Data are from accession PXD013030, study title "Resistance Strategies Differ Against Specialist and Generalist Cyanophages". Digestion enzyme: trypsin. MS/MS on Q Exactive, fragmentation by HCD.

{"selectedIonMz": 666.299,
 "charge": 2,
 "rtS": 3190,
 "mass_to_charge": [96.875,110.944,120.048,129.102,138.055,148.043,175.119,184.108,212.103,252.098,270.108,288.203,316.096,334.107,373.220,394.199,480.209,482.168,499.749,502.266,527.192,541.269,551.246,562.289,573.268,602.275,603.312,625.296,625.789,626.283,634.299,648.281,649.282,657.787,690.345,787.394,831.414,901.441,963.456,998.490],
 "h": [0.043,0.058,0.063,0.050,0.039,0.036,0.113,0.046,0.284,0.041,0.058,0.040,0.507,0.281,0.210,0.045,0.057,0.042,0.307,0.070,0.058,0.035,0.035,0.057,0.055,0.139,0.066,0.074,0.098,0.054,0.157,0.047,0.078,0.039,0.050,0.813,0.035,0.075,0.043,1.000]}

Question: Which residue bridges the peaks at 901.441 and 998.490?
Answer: The two peaks differ by 97.049; this matches proline (P), residue mass 97.053.

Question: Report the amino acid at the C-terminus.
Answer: R = arginine.

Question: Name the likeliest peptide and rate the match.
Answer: EGM(ox)PNPSTEPTR, 99%

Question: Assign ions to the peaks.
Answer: {"y9": 998.490, "y7": 787.394, "b3-H2O": 316.096, "y9^2": 499.749, "int PN": 212.103, "b3": 334.107, "y3": 373.220, "parent-CH4SO^2": 634.299, "y1": 175.119, "y8": 901.441, "y4": 502.266, "y5": 603.312, "b3-CH4SO": 270.108, "b5-H2O": 527.192, "y10^2": 573.268, "y6": 690.345, "int PN-CO": 184.108, "y7^2": 394.199, "parent-NH3^2": 657.787, "y10-CH4SO^2": 541.269}

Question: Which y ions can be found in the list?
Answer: y1, y3, y4, y5, y6, y7, y8, y9 and y10.

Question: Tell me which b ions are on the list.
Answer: b3.

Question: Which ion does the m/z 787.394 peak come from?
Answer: For m/z 787.394, the assignment is y7: the last 7 residues (PSTEPTR), charge 1+.

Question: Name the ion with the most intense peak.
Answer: m/z 998.490 represents y9, namely the last 9 residues (PNPSTEPTR), charge 1+.